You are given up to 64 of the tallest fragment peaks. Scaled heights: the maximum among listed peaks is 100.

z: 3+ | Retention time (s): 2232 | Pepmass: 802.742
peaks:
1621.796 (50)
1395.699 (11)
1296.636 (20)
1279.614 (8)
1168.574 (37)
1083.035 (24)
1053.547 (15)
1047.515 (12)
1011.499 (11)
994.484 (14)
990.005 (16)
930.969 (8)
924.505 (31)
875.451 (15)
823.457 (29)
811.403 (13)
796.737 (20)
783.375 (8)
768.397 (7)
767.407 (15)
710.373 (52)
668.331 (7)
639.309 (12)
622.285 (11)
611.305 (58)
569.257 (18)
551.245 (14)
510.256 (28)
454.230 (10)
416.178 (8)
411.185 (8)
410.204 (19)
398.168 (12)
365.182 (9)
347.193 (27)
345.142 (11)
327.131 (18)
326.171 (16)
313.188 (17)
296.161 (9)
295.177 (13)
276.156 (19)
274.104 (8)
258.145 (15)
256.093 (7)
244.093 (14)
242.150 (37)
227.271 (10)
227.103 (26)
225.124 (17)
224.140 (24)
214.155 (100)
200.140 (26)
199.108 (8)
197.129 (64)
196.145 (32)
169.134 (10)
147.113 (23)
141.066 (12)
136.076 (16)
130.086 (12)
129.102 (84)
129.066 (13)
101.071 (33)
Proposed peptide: QLADGTAKPEVQDETLVTYAEK
ID confidence: near certain, 99%
Elemental formula: C104H168N26O39
Calculated mass: 2405.1962 Da
Intensity explained: 83%
Bond coverage: 17 of 21
Precursor neutral mass: 2405.204 Da
Order not fixed by the main ion series: Q1-L2, G5-A7, P9-E10
Fragment assignments: 101.07 (a1) | 129.10 (y1-H2O) | 130.09 (y1-NH3) | 136.08 (imm. Y) | 147.11 (y1) | 199.11 (int. PE-CO) | 200.14 (int. AK) | 214.16 (a2) | 224.14 (b2-H2O) | 225.12 (b2-NH3) | 227.10 (int. PE) | 242.15 (b2) | 244.09 (int. QD) | 256.09 (int. DGT-H2O) | 258.15 (y2-H2O) | 274.10 (int. DGT) | 276.16 (y2) | 295.18 (b3-H2O) | 296.16 (b3-NH3) | 313.19 (b3) | 326.17 (int. PEV) | 345.14 (int. ADGT) | 347.19 (y3) | 410.20 (b4-H2O) | 411.19 (b4-NH3) | 454.23 (int. PEVQ) | 510.26 (y4) | 569.26 (b6-NH3) | 611.31 (y5) | 639.31 (b7-H2O) | 668.33 (b13-H2O 2+) | 710.37 (y6) | 767.41 (b8-H2O) | 768.40 (b8-NH3) | 783.38 (b15-H2O 2+) | 796.74 (parent-H2O 3+) | 811.40 (y14 2+) | 823.46 (y7) | 875.45 (y15 2+) | 924.51 (y8) | 990.01 (y18 2+) | 994.48 (b10-NH3) | 1047.52 (y19 2+) | 1053.55 (y9) | 1083.04 (y20 2+) | 1168.57 (y10) | 1279.61 (y11-NH3) | 1296.64 (y11) | 1395.70 (y12) | 1621.80 (y14)

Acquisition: Proteins were subjected to digestion with trypsin. The peptide ions were fragmented by HCD.